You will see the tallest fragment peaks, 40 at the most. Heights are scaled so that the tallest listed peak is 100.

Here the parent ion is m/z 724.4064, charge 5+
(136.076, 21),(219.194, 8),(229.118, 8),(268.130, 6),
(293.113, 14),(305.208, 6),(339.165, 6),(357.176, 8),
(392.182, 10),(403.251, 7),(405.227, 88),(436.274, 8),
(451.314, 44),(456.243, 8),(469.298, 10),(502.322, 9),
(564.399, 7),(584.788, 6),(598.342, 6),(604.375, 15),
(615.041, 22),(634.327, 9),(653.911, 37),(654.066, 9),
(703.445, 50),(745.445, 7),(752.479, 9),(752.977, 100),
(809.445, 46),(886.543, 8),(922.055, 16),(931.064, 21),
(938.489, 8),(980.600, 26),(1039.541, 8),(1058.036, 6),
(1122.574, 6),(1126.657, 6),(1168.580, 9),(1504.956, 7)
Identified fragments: 451.314: y1 +K(itraq8); 598.342: y2 +M(ox); 809.445: y4 +PN; 405.227: y4++; 938.489: y5 +E; 1039.541: y6 +T; 1168.580: y7 +E; 584.788: y7++; 634.327: y8++ +V; 604.375: b5++; 653.911: b6++ +V; 703.445: b7++ +V; 1504.956: b8 +V; 752.977: b8++; 931.064: b12++; 980.600: b13++ +V; 1126.657: b15++ +YE; 745.445: y4-CH4SO; 886.543: b11-H2O++; 922.055: b12-H2O++; 229.118: int(EV); 293.113: int(YE); 357.176: int(PSTA); 392.182: int(VYE); 456.243: int(PSTAV); 136.076: imm Y
Rank 1: (itraq8)-DK(itraq8)IIEVVVPSTAVYEVVETEPNM(ox)K(itraq8)
ID confidence: 99%
Mods: an iTRAQ 8-plex tag on the N-terminus, an iTRAQ 8-plex tag on K2, oxidation on M23 and an iTRAQ 8-plex tag on K24; Formula: C141[13C]21H269N36[15N]3O50S; Intensity explained: 83%; Species: Phaeodactylum tricornutum; Neutral mass: 3616.996 Da

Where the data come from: Source organism: Phaeodactylum tricornutum. Recorded for this sample: material: cells. Digest: trypsin. The instrument used was LTQ Orbitrap Velos.